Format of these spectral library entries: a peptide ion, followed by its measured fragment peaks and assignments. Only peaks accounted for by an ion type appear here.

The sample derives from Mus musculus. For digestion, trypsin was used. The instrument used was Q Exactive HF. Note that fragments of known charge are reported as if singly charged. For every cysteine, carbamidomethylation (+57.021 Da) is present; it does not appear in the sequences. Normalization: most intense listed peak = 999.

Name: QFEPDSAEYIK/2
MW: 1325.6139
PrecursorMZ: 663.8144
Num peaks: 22
101.072 207 a1
102.056 588 immonium E
120.081 659 immonium F
129.103 626 y1-H2O
130.087 409 y1-NH3
136.076 999 immonium Y
147.113 708 y1
213.087 209 int(PD)
248.140 459 a2
258.124 243 b2-H2O
259.108 370 b2-NH3
260.197 306 y2
276.135 299 b2
300.119 113 int(PDS)
387.167 312 b3-H2O
405.178 215 b3
423.261 152 y3
654.810 78 prec-H2O 2+
710.374 133 y6
825.399 96 y7
886.358 129 b8-H2O
922.452 896 y8
Est. probability: 99%